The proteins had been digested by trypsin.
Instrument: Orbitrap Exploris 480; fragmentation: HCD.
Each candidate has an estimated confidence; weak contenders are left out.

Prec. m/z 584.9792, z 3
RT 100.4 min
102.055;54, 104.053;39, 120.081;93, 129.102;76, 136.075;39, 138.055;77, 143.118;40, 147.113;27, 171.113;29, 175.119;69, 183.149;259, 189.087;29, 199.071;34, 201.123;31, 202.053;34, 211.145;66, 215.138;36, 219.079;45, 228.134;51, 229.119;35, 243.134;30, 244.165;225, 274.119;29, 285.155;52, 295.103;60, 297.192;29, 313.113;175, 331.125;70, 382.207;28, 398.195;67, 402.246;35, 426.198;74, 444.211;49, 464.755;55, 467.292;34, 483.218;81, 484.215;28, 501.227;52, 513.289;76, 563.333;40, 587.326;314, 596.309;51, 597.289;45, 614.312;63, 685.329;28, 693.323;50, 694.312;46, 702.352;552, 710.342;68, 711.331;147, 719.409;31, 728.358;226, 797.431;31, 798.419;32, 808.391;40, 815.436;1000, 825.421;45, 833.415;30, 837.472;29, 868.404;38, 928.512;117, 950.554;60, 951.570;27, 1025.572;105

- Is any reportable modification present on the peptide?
  No.

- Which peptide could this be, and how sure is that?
  ESNLGLNPIIDGQNLR
P(correct): 99%
Not ruled out: none in contention

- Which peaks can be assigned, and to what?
  a1 102.055, LG-CO internal 143.118, LG internal 171.113, y1 175.119, PI-CO internal 183.149, a2 189.087, b2-H2O 199.071, ID-CO internal 201.123, PI internal 211.145, NL internal 228.134, ID internal 229.119, NLG internal 285.155, b3-H2O 313.113, b3 331.125, GLNP internal 382.207, y3 402.246, b4-H2O 426.198, b4 444.211, b5-H2O 483.218, b5 501.227, y9²⁺ 513.289, y5 587.326, b6-H2O 596.309, b6-NH3 597.289, b6 614.312, y6-NH3 685.329, y6 702.352, b7-H2O 710.342, b7-NH3 711.331, b7 728.358, y7-H2O 797.431, b8-NH3 808.391, y7 815.436, y8 928.512, y9 1025.572

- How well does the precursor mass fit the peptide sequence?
  Calc. m/z 584.9795, error -0.5 ppm.

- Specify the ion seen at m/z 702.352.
  For m/z 702.352, the assignment is y6: the last 6 residues (DGQNLR), charge 1+.

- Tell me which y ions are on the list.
  y1, y3, y5, y6, y7, y8 and y9.